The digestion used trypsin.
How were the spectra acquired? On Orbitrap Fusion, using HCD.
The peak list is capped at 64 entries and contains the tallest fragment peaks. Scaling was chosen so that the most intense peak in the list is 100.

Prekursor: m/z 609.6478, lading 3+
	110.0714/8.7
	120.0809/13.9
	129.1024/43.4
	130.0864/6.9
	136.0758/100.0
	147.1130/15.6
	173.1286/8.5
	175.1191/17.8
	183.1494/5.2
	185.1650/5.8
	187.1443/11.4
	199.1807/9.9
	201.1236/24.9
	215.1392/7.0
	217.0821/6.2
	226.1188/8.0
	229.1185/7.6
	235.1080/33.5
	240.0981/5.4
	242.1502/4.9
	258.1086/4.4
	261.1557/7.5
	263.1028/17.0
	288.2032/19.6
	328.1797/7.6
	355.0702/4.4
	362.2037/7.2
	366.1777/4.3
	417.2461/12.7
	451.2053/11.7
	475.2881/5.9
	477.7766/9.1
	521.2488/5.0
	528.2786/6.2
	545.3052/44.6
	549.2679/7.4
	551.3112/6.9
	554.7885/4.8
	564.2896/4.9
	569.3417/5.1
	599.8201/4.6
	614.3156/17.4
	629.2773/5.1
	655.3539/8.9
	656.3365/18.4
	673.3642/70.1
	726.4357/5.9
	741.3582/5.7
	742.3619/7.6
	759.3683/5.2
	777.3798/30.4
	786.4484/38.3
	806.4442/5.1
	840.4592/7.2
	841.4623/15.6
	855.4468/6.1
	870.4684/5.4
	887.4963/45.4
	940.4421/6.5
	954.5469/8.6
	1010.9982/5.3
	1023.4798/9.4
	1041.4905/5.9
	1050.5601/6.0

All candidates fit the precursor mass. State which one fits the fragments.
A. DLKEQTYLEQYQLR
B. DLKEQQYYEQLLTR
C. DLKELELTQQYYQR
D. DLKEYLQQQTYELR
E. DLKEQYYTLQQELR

Select E (DLKEQYYTLQQELR). Matching b and y ions: 4 for A, 4 for B, 4 for C, 4 for D and 14 for E.

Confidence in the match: secure
What each peak is:
- 136.0758: imm(Y)
- 175.1191: y1
- 187.1443: int(TL-CO)
- 201.1236: a2
- 215.1392: int(TL)
- 229.1185: b2
- 240.0981: int(EQ-H2O)
- 242.1502: int(LQ)
- 258.1086: int(EQ)
- 288.2032: y2
- 328.1797: y5-H2O++
- 417.2461: y3
- 521.2488: b8++
- 528.2786: y4-NH3
- 545.3052: y4
- 549.2679: int(KEQY)
- 614.3156: b5
- 655.3539: y5-H2O
- 656.3365: y5-NH3
- 673.3642: y5
- 759.3683: b6-H2O
- 777.3798: b6
- 786.4484: y6
- 870.4684: y7-NH3
- 887.4963: y7
- 940.4421: b7
- 1023.4798: b8-H2O
- 1041.4905: b8
- 1050.5601: y8
Probably co-isolated: DFIDHLLTNK (2+), giving y1 147.1130, y2 261.1557, b2 263.1028, y3 362.2037, y4 475.2881, b6 741.3582, y7 840.4592